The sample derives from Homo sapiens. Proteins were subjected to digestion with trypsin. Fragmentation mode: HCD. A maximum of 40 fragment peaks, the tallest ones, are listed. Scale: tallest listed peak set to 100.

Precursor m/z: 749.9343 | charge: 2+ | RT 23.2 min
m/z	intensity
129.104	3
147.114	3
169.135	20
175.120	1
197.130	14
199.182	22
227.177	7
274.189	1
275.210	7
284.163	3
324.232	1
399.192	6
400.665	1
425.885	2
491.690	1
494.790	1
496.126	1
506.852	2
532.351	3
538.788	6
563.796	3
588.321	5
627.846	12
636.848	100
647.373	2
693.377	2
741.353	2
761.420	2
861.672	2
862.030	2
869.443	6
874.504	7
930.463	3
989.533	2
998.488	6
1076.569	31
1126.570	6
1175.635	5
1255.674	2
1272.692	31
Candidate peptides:
- LIPVSDINDKEKK (99%)
Mods: none | Chemical formula: C66H115N17O22 | Precursor mass error: +9.2 ppm | Intensity explained: 87% | From protein: Amidophosphoribosyltransferase (PPAT, Q06203) | Position in protein: 211-223 | Protein's organism: Homo sapiens | Residues whose order the peaks leave open: K10-E11
Ions assigned: 147.114 [y1]; 275.210 [y2]; 532.351 [y4]; 647.373 [y5]; 761.420 [y6]; 874.504 [y7]; 989.533 [y8]; 1076.569 [y9]; 538.788 [y9^2]; 1175.635 [y10]; 588.321 [y10^2]; 1272.692 [y11]; 636.848 [y11^2]; 227.177 [b2]; 324.232 [b3]; 129.104 [y1-H2O]; 1255.674 [y11-NH3]; 627.846 [y11-H2O^2]; 199.182 [a2]; 169.135 [int PV-CO]; 197.130 [int PV]; 284.163 [int PVS]; 399.192 [int PVSD]